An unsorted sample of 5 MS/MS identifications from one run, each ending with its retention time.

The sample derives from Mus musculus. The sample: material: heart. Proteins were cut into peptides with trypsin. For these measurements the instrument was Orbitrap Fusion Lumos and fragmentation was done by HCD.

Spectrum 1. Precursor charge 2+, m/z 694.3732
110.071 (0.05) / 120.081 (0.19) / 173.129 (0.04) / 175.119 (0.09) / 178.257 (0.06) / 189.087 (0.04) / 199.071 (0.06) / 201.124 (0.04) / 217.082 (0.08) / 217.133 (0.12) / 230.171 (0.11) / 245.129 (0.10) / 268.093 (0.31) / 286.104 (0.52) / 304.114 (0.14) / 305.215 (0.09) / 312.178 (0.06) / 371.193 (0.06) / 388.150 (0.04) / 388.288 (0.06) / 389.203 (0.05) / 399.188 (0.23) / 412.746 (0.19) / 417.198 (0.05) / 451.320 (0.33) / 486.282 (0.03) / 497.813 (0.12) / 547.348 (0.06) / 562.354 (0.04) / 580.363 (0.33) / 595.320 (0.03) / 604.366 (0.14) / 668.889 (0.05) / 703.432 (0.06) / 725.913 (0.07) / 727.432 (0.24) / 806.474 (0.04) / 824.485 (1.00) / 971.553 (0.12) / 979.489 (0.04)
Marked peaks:
m/z 451.320: y1+
m/z 580.363: y2+
m/z 727.432: y3+
m/z 824.485: y4+
m/z 412.746: y4++
m/z 971.553: y5+
m/z 486.282: y5++
m/z 217.082: b2+
m/z 304.114: b3+
m/z 417.198: b4+
m/z 562.354: y2-H2O+
m/z 806.474: y4-H2O+
m/z 199.071: b2-H2O+
m/z 286.104: b3-H2O+
m/z 399.188: b4-H2O+
m/z 189.087: a2+
m/z 389.203: a4+
m/z 173.129: internal-SL-CO
m/z 201.124: internal-SL
m/z 217.133: internal-FP-CO
m/z 245.129: internal-FP
m/z 120.081: imm F
m/z 305.215: cleaved tag
Candidate: DTSLFPFEK(+304.21)
ID confidence: very high
Other candidates: none in contention
Recorded at 75.3 min

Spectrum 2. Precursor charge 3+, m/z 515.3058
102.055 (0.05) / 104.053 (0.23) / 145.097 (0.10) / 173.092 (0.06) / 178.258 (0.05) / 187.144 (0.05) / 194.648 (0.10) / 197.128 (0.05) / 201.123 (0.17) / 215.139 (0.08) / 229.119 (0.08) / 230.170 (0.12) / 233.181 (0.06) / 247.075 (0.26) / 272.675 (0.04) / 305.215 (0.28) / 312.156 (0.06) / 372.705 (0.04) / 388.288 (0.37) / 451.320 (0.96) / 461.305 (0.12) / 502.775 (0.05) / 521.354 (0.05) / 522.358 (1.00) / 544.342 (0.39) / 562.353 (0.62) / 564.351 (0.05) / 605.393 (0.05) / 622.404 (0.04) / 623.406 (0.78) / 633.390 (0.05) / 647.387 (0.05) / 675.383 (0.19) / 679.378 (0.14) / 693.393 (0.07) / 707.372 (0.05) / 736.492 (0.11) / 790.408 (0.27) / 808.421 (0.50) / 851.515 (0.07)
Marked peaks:
m/z 451.320: y1+
m/z 522.358: y2+
m/z 623.406: y3+
m/z 736.492: y4+
m/z 851.515: y5+
m/z 562.353: b2+
m/z 693.393: b3+
m/z 808.421: b4+
m/z 605.393: y3-H2O+
m/z 544.342: b2-H2O+
m/z 272.675: b2-H2O++
m/z 675.383: b3-H2O+
m/z 790.408: b4-H2O+
m/z 502.775: b6-H2O++
m/z 102.055: a1+
m/z 145.097: internal-TA-CO
m/z 173.092: internal-TA
m/z 187.144: internal-LT-CO
m/z 197.128: internal-LT-H2O
m/z 201.123: internal-DL-CO
m/z 215.139: internal-LT
m/z 229.119: internal-DL
m/z 247.075: internal-MD
m/z 564.351: internal-K(+304.21)M
m/z 679.378: internal-K(+304.21)MD
m/z 104.053: imm M
m/z 305.215: cleaved tag
Candidate: EK(+304.21)MDLTAK(+304.21)
ID confidence: very high
Other candidates: none in contention
Recorded at 33.4 min

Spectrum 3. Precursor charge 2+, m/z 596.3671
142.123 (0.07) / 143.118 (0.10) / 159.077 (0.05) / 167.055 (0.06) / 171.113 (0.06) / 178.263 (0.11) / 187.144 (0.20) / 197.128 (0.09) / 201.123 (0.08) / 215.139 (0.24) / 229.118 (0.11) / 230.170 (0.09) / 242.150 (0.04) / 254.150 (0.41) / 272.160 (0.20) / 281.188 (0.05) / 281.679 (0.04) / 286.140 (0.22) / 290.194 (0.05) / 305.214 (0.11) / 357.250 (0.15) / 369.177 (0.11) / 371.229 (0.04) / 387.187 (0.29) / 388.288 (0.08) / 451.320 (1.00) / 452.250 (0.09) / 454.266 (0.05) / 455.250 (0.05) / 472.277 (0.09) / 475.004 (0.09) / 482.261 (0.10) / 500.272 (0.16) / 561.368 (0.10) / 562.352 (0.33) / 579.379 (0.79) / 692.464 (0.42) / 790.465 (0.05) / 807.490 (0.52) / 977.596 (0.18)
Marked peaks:
m/z 451.320: y1+
m/z 579.379: y2+
m/z 692.464: y3+
m/z 807.490: y4+
m/z 977.596: y6+
m/z 215.139: b2+
m/z 272.160: b3+
m/z 500.272: b5+
m/z 561.368: y2-H2O+
m/z 562.352: y2-NH3+
m/z 790.465: y4-NH3+
m/z 197.128: b2-H2O+
m/z 254.150: b3-H2O+
m/z 482.261: b5-H2O+
m/z 187.144: a2+
m/z 472.277: a5+
m/z 143.118: internal-GL-CO
m/z 159.077: internal-TG
m/z 171.113: internal-GL
m/z 201.123: internal-LD-CO
m/z 229.118: internal-LD
m/z 242.150: internal-LQ
m/z 286.140: internal-GLD
m/z 387.187: internal-TGLD
m/z 305.214: cleaved tag
Candidate: ITGLDLQK(+304.21)
ID confidence: very high
Other candidates: none in contention
Recorded at 46.8 min

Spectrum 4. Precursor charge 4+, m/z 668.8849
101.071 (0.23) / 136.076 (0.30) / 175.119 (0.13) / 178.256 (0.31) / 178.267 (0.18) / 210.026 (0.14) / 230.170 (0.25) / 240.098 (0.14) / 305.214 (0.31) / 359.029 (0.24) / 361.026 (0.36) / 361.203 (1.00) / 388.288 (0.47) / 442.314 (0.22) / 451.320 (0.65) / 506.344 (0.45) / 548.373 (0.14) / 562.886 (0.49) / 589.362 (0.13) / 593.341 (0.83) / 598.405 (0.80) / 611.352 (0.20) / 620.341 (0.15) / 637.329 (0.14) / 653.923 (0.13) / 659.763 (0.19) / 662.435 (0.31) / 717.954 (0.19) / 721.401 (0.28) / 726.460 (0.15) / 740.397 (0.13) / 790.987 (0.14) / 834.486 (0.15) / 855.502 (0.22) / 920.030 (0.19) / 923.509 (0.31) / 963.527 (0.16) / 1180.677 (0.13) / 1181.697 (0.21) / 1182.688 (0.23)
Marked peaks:
m/z 451.320: y1+
m/z 442.314: y2++
m/z 506.344: y3++
m/z 562.886: y4++
m/z 598.405: y5++
m/z 662.435: y6++
m/z 726.460: y7++
m/z 790.987: y8++
m/z 855.502: y9++
m/z 920.030: y10++
m/z 593.341: b2+
m/z 721.401: b3+
m/z 361.203: b3++
m/z 834.486: b4+
m/z 963.527: b5+
m/z 653.923: y6-NH3++
m/z 717.954: y7-NH3++
m/z 101.071: imm Q
m/z 305.214: cleaved tag
Candidate: C(+57.02)K(+304.21)QLEEEQQALQK(+304.21)K(+304.21)
ID confidence: very high
Other candidates: none in contention
Recorded at 37.4 min

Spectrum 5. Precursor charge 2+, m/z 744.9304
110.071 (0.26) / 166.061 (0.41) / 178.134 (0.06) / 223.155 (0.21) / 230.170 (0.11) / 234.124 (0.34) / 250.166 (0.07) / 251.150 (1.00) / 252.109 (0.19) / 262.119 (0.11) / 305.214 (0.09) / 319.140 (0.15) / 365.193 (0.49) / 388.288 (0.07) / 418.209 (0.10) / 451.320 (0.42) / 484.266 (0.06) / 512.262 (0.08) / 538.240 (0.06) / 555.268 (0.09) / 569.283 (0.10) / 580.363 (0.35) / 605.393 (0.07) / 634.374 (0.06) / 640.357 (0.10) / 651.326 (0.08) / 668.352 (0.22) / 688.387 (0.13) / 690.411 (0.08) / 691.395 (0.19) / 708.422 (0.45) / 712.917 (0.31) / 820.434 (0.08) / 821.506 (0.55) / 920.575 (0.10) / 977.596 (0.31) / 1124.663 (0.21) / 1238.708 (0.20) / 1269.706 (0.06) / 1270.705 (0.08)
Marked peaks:
m/z 451.320: y1+
m/z 580.363: y2+
m/z 708.422: y3+
m/z 821.506: y4+
m/z 920.575: y5+
m/z 977.596: y6+
m/z 1124.663: y7+
m/z 1238.708: y8+
m/z 688.387: y9++
m/z 251.150: b2+
m/z 365.193: b3+
m/z 512.262: b4+
m/z 569.283: b5+
m/z 668.352: b6+
m/z 690.411: y3-H2O+
m/z 691.395: y3-NH3+
m/z 651.326: b6-NH3+
m/z 223.155: a2+
m/z 484.266: a4+
m/z 640.357: a6+
m/z 234.124: internal-NF-CO
m/z 252.109: internal-HN
m/z 262.119: internal-NF
m/z 319.140: internal-NFG
m/z 418.209: internal-NFGV
m/z 110.071: imm H
m/z 305.214: cleaved tag
Candidate: IHNFGVIQEK(+304.21)
ID confidence: very high
Other candidates: none in contention
Recorded at 36.3 min